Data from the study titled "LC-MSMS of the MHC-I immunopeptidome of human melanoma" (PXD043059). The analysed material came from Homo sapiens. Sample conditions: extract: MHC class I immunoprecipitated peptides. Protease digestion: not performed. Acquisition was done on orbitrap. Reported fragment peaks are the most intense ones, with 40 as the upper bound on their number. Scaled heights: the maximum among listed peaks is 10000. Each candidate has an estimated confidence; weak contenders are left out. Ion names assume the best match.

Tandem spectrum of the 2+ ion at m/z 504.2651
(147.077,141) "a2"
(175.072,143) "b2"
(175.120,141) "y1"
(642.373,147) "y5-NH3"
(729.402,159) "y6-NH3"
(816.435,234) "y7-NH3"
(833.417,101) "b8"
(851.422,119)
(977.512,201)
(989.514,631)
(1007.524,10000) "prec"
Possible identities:
1. SSSSSIRQR - 0.90
Elemental formula: C38H70N16O16; Matched intensity: 92%; Bonds covered: 2 of 8; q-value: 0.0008; Protein's organism: Homo sapiens; Neutral mass: 1006.516 Da; Order not shown by the fragments: S3-Q8